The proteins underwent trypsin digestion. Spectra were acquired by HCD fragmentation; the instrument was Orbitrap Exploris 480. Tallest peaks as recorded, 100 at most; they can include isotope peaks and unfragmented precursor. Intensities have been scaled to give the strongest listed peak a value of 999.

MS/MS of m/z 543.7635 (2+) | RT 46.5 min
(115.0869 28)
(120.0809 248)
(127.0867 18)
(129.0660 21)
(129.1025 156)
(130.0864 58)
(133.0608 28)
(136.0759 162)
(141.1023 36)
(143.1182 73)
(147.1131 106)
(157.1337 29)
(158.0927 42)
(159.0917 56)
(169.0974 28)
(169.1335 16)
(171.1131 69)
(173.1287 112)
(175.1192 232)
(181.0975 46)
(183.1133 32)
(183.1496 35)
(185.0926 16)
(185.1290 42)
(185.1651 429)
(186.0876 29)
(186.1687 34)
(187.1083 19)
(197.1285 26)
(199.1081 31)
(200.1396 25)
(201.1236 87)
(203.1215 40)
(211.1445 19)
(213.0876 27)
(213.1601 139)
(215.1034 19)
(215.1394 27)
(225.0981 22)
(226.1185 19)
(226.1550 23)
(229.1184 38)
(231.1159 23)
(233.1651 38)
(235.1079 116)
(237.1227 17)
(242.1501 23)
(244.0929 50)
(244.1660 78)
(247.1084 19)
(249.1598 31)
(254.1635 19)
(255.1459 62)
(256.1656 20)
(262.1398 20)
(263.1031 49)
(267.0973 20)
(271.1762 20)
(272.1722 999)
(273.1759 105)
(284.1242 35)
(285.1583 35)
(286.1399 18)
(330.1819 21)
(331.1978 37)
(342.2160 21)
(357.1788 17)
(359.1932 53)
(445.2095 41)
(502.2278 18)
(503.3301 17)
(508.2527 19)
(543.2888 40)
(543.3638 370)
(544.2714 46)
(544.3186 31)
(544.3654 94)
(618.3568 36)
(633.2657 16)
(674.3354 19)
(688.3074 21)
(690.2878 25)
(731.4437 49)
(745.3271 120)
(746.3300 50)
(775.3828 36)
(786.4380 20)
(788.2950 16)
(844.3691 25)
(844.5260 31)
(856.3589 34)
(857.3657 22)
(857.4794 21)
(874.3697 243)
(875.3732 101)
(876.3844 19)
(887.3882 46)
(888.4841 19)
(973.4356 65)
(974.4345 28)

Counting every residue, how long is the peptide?
9 residues long.

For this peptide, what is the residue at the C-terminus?
Arginine, i.e. R.

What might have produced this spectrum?
1. IVEGWDDPR - high

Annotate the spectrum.
y(1)-NH3 = 158.0927 | immonium W = 159.0917 | y(1) = 175.1192 | DP-CO internal = 185.0926 | a(2) = 185.1651 | a(2) iso1 = 186.1687 | VE-CO internal = 201.1236 | DP internal = 213.0876 | b(2) = 213.1601 | VE internal = 229.1184 | y(2)-H2O = 254.1635 | y(2)-NH3 = 255.1459 | y(2) = 272.1722 | y(2) iso1 = 273.1759 | VEG internal = 286.1399 | y(4) = 502.2278 | y(5) = 688.3074 | y(6) = 745.3271 | y(6) iso1 = 746.3300 | y(7)-H2O = 856.3589 | y(7)-H2O iso1 = 857.3657 | y(7) = 874.3697 | y(7) iso1 = 875.3732 | y(7) iso2 = 876.3844 | y(8) = 973.4356 | y(8) iso1 = 974.4345

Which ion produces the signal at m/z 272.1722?
Ion: y(2). m/z: 272.1722. Corresponds to the last 2 residues (PR), charge 1+.